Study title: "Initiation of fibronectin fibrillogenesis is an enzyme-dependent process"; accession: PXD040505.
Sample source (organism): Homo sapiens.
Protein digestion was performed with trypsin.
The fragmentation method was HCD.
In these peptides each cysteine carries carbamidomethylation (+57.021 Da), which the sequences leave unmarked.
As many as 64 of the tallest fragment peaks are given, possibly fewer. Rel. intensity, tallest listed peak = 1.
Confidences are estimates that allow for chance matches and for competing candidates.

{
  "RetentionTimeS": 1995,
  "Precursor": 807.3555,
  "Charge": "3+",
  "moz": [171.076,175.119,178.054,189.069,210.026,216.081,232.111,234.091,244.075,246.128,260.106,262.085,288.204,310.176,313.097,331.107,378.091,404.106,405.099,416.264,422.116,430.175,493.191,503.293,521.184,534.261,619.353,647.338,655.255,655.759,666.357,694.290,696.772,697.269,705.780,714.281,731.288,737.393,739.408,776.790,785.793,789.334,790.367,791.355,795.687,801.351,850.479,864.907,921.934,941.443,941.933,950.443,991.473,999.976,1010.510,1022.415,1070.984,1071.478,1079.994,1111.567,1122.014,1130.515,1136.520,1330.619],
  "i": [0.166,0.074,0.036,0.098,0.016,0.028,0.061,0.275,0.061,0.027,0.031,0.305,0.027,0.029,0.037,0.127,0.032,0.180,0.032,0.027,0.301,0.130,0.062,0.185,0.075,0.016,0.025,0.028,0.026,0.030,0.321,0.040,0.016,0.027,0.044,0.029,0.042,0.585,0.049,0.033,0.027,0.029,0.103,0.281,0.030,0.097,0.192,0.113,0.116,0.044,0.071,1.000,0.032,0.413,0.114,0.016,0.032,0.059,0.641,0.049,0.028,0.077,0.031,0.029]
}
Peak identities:
y1 175.119
CV-CO internal 232.111
a2 234.091
b2-H2O 244.075
CV internal 260.106
b2 262.085
y2 288.204
b3-H2O 404.106
y3 416.264
b3 422.116
a4 493.191
y4 503.293
b4 521.184
b11++ 655.255
b11++ isotope 655.759
y5 666.357
b12-H2O++ 696.772
b12-NH3++ 697.269
b12++ 705.780
y6 737.393
b13-H2O++ 776.790
b13++ 785.793
p-H2O+++ 801.351
y7 850.479
y14++ 864.907
y15++ 921.934
y16-H2O++ 941.443
y16-NH3++ 941.933
y16++ 950.443
y17-NH3++ 991.473
y17++ 999.976
y8 1010.510
y18-H2O++ 1070.984
y18-NH3++ 1071.478
y18++ 1079.994
y9 1111.567
y19++ 1130.515
ID: CTCVGNGRGEW[+31.9898]TCIAYSQLR
Conf.: 85%
Modified residues: dioxidation on W11
Monoisotopic mass: 2419.0467 Da
Source protein: Fibronectin (FN1, P02751)
Location: 496-515
Protein's organism: Homo sapiens
Residues whose order the peaks leave open: G7-W11